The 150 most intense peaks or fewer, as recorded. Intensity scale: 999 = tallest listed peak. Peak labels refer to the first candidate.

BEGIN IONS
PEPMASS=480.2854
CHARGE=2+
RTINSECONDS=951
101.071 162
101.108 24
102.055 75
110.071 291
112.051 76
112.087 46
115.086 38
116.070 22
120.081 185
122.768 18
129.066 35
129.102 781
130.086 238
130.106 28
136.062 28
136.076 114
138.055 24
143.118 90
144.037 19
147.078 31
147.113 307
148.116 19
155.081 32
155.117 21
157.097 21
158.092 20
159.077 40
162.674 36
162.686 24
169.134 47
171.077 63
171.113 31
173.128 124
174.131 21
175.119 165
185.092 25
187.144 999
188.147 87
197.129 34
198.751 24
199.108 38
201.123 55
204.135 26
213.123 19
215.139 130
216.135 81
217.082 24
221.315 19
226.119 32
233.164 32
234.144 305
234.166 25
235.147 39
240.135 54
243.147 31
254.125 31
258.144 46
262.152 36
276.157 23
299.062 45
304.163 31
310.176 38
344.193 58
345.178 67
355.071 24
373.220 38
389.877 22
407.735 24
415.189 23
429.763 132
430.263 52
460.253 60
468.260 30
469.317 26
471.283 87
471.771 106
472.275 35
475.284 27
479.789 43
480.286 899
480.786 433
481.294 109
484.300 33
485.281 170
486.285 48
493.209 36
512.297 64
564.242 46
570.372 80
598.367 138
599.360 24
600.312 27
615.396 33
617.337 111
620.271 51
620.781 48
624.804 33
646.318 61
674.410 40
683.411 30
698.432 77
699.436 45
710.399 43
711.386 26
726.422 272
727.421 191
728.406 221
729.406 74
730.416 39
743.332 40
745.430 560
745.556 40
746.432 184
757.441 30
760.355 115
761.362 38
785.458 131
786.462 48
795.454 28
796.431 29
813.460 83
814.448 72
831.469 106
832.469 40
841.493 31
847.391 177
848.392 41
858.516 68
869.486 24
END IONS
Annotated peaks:
147.113  y(1) +K
234.144  y(2) +S
475.284  y(4) +IQ
745.430  y(6) +NR
373.220  y(6)(2+)
858.516  y(7) +L
429.763  y(7)(2+)
215.139  b(2) +TL
485.281  b(4) +NR
243.147  b(4)(2+)
598.367  b(5) +I
726.422  b(6) +Q
813.460  b(7) +S
129.102  y(1)-H2O
130.086  y(1)-NH3
216.135  y(2)-H2O
344.193  y(3)-H2O
345.178  y(3)-NH3
728.406  y(6)-NH3
841.493  y(7)-NH3
197.129  b(2)-H2O
468.260  b(4)-NH3
795.454  b(7)-H2O
796.431  b(7)-NH3
187.144  a(2)
570.372  a(5)
698.432  a(6)
785.458  a(7)
471.283  precursor-H2O(2+)
471.771  precursor-NH3(2+)
480.286  precursor(2+)
512.297  int NRIQ
101.071  imm. Q
101.108  imm. K
112.087  imm. R-NH3
130.106  y(1)-H2O+i
148.116  y(1)+i
188.147  a(2)+i
235.147  y(2)+i
430.263  y(7)(2+)+i
472.275  precursor-NH3(2+)+i
480.786  precursor(2+)+i
486.285  b(4)+i
699.436  a(6)+i
727.421  b(6)+i
729.406  y(6)-NH3+i
730.416  y(6)-NH3+2i
746.432  y(6)+i
786.462  a(7)+i
Candidate peptides:
1. TLNRIQSK	99%
Monoisotopic mass: 958.5560 Da; Error: +0.3 ppm; Cleavages seen: 6 of 7; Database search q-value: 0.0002; From protein: U5 small nuclear ribonucleoprotein 200 kDa helicase (SNRNP200, O75643); Protein's organism: Homo sapiens; Observed mass: 958.556 Da

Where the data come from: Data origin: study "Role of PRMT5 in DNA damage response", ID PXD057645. The biological material was derived from Homo sapiens. Conditions of this sample: treatment: untreated. Enzyme used for proteolysis: trypsin. Which instrument and fragmentation? Orbitrap Exploris 240 and HCD.